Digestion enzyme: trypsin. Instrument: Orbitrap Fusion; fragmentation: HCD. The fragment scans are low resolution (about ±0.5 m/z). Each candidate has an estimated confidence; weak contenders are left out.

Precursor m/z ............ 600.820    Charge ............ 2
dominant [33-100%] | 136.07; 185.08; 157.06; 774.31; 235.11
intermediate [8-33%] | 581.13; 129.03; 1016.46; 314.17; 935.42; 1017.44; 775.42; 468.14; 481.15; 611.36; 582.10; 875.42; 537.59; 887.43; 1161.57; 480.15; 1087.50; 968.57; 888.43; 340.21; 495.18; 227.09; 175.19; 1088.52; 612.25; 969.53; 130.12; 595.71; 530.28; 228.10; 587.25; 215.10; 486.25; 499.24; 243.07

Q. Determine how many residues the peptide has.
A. The peptide is 10 residues long.

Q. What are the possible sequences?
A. LAELYMSFVK
Conf.: 99%
Runners-up: none found

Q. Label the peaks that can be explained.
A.
mz,ion
129.03,y1-H2O
136.07,Imm-Y
157.06,a2
185.08,b2
314.17,b3
480.15,y4
611.36,y5
774.31,y6
775.42,y6 isotope
887.43,y7
1016.46,y8
1017.44,y8 isotope
1087.50,y9
1088.52,y9 isotope

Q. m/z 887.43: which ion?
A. That peak, m/z 887.43, is y7: the last 7 residues (LYMSFVK), charge 1+.

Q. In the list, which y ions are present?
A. y4, y5, y6, y7, y8 and y9.

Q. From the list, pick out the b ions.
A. b2 and b3.